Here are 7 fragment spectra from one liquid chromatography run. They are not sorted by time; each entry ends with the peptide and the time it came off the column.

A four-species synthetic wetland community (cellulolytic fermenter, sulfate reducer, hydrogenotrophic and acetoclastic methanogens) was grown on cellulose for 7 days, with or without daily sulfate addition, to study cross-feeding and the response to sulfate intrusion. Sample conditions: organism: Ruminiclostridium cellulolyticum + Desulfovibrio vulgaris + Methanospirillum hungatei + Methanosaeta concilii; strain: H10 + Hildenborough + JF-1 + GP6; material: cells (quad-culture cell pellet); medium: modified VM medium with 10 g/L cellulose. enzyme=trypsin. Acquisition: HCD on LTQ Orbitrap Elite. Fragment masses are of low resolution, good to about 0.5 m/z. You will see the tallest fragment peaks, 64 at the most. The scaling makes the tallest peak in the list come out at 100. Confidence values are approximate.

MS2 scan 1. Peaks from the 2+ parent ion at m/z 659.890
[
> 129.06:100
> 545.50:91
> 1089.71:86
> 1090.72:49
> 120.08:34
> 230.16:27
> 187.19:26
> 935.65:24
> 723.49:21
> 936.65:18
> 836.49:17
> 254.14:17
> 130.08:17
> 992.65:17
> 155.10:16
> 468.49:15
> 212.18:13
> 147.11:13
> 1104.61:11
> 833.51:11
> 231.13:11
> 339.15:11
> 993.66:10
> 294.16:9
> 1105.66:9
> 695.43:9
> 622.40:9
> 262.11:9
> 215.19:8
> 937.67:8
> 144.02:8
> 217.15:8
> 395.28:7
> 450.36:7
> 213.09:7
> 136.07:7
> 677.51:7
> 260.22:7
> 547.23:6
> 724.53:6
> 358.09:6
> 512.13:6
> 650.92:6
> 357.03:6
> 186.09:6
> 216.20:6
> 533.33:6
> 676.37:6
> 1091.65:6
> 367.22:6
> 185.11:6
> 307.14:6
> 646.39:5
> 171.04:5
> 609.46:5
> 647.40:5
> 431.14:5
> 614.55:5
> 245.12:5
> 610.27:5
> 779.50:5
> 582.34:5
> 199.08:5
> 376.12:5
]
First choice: TKPGVITNITFK
How sure: high, 99%
Ion assignments: 129.06 is y1-H2O; 545.50 is y10++; 1089.71 is y10; 1090.72 is y10 M+1; 120.08 is imm. F; 230.16 is b2; 935.65 is y8; 723.49 is y6; 936.65 is y8 M+1; 836.49 is y7; 992.65 is y9; 468.49 is y8++; 212.18 is b2-H2O; 147.11 is y1; 993.66 is y9 M+1; 294.16 is y2; 622.40 is y5; 395.28 is y3; 724.53 is y6 M+1; 650.92 is p-H2O++; 367.22 is b4-NH3; 609.46 is y11++
Retention time: 34.6 min

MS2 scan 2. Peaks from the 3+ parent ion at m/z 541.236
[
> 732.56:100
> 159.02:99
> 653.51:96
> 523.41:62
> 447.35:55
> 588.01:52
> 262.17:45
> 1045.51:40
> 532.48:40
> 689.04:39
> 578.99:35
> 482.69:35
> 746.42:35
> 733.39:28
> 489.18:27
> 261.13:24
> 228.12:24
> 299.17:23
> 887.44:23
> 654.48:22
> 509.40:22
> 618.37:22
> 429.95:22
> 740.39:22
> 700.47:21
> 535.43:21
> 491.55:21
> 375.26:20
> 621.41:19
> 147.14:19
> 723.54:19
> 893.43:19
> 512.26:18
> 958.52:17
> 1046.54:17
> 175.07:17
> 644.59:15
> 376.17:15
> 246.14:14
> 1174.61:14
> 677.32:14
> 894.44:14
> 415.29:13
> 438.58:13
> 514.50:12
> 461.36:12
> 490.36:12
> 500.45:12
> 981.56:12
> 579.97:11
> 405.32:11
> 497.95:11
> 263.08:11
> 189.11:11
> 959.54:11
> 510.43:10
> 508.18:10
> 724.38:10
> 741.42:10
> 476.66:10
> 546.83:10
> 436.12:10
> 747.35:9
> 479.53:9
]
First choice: SASAMESAM[+15.9949]NNHIDK
How sure: high, 99%
Ion assignments: 732.56 is y13++; 159.02 is b2; 653.51 is y11++; 523.41 is y9++; 588.01 is y10++; 262.17 is y2; 1045.51 is y9; 689.04 is y12++; 228.12 is b3-H2O; 299.17 is b4-H2O; 887.44 is y7; 740.39 is y6; 535.43 is p-H2O+++; 375.26 is y3; 147.14 is y1; 512.26 is y4; 958.52 is y8; 1046.54 is y9 M+1; 246.14 is b3; 1174.61 is y10; 959.54 is y8 M+1; 741.42 is y6 M+1; 546.83 is b11-H2O++
Retention time: 12.1 min

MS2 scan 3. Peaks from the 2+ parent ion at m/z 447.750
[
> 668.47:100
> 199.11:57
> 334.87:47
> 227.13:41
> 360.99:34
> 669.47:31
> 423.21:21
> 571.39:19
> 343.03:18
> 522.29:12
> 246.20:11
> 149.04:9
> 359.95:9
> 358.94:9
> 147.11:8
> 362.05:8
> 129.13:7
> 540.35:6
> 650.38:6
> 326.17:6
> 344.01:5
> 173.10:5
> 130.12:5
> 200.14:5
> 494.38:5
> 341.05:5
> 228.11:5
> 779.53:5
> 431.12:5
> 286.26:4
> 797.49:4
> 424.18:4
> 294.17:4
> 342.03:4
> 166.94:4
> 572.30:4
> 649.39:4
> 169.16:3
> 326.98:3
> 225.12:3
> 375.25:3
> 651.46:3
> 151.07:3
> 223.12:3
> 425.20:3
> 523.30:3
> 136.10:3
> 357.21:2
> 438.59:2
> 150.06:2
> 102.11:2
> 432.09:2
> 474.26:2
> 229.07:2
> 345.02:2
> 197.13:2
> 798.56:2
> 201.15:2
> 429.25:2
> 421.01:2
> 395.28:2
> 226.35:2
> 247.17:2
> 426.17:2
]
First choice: PEPPVEVK
How sure: high, 99%
Ion assignments: 668.47 is y6; 199.11 is a2; 334.87 is y6++; 227.13 is b2; 669.47 is y6 M+1; 571.39 is y5; 246.20 is y2; 147.11 is y1; 129.13 is y1-H2O; 650.38 is y6-H2O; 779.53 is y7-H2O; 286.26 is y5++; 797.49 is y7; 572.30 is y5 M+1; 649.39 is b6; 375.25 is y3; 357.21 is y3-H2O; 798.56 is y7 M+1
Retention time: 14.3 min

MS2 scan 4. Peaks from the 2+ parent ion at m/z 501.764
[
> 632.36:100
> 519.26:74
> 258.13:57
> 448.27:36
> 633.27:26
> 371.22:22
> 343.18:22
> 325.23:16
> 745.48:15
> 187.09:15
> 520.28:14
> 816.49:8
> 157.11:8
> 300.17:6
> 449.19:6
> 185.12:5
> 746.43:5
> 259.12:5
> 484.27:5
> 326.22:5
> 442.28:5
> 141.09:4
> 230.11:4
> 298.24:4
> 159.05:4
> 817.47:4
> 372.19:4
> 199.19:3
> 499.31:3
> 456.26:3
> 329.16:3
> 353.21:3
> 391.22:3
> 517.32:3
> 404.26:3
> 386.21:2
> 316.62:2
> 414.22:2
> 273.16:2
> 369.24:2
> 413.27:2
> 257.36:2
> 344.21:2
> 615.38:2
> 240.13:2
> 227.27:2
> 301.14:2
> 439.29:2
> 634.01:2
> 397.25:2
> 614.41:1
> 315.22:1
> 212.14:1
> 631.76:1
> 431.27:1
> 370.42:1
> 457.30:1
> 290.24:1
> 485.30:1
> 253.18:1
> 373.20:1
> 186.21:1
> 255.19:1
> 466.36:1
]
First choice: ADAIIAGTRD
How sure: high, 99%
Ion assignments: 632.36 is y6; 519.26 is y5; 258.13 is b3; 448.27 is y4; 633.27 is y6 M+1; 371.22 is b4; 343.18 is a4; 745.48 is y7; 187.09 is b2; 520.28 is y5 M+1; 816.49 is y8; 449.19 is y4 M+1; 746.43 is y7 M+1; 484.27 is b5; 230.11 is a3; 159.05 is a2; 817.47 is y8 M+1; 372.19 is b4 M+1; 456.26 is a5; 353.21 is b4-H2O; 391.22 is y3; 273.16 is y2-NH3; 485.30 is b5 M+1
Retention time: 14.9 min

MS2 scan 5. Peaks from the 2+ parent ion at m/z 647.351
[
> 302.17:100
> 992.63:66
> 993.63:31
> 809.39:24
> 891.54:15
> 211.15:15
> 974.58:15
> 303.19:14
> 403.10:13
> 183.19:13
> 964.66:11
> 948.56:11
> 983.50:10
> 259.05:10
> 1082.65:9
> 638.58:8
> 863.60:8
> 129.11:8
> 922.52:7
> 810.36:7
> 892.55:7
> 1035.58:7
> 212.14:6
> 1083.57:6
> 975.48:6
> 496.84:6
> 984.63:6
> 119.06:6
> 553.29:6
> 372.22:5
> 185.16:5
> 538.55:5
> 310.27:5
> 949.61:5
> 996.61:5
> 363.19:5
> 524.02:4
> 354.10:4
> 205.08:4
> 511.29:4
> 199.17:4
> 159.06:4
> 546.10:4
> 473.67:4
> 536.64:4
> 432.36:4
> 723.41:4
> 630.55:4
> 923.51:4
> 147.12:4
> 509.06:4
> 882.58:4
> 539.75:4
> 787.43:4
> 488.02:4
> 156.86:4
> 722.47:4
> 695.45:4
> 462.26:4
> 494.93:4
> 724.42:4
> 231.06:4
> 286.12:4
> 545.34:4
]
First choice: SPIGRPSPVTPW
How sure: high, 99%
Ion assignments: 302.17 is y2; 992.63 is b10; 993.63 is b10 M+1; 891.54 is b9; 974.58 is b10-H2O; 403.10 is y3; 964.66 is a10; 638.58 is p-H2O++; 922.52 is y8-NH3; 892.55 is b9 M+1; 185.16 is b2; 996.61 is y9; 205.08 is y1; 511.29 is b5; 159.06 is imm. W; 923.51 is y8-NH3 M+1; 695.45 is b7
Retention time: 34.6 min

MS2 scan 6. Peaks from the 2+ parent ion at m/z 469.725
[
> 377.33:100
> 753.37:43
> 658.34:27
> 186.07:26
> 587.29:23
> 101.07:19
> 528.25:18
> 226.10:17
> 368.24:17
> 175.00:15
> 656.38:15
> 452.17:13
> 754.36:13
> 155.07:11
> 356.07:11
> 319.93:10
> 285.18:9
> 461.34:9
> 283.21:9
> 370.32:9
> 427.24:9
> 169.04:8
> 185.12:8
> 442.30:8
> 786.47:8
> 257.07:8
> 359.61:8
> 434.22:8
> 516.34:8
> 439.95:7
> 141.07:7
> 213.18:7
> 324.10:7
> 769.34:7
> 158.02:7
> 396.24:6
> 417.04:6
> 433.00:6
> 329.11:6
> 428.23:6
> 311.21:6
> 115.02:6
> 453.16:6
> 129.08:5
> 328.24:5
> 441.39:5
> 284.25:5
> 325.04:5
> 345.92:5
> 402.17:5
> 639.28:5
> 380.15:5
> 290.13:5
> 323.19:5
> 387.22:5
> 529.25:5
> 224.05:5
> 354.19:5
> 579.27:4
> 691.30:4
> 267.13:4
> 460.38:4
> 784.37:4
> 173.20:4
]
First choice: ANPQTHDR
How sure: high, 99%
Ion assignments: 377.33 is y6++; 753.37 is y6; 186.07 is b2; 528.25 is y4; 175.00 is y1; 656.38 is y5; 754.36 is y6 M+1; 283.21 is b3; 427.24 is y3; 169.04 is b2-NH3; 434.22 is y7++; 639.28 is y5-NH3; 290.13 is y2; 529.25 is y4 M+1
Retention time: 8.9 min

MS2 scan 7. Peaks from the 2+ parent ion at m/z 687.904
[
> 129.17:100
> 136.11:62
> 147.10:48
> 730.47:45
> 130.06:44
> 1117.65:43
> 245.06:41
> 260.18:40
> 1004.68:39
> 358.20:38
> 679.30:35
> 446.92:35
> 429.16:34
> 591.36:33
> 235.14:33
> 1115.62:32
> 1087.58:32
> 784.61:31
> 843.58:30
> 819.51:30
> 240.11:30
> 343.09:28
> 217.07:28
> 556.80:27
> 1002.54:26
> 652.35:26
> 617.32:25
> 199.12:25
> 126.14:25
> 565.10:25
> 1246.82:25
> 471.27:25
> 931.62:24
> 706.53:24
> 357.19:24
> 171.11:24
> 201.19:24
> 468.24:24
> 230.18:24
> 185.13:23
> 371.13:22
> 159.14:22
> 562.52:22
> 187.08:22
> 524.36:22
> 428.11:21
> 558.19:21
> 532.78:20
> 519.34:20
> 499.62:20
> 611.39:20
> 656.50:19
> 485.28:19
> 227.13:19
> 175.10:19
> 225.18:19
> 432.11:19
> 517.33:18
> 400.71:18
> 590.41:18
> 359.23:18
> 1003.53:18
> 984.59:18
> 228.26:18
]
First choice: KEINAIDFALLK
How sure: high, 99%
Ion assignments: 129.17 is y1-H2O; 147.10 is y1; 1117.65 is y10; 260.18 is y2; 1004.68 is y9; 679.30 is p-H2O++; 591.36 is y5; 1115.62 is b10; 819.51 is y7; 240.11 is b2-H2O; 1002.54 is b9; 652.35 is b6-NH3; 1246.82 is y11; 931.62 is b8; 706.53 is y6; 468.24 is b4-NH3; 230.18 is a2; 371.13 is b3; 485.28 is b4; 1003.53 is b9 M+1; 984.59 is b9-H2O
Retention time: 47.3 min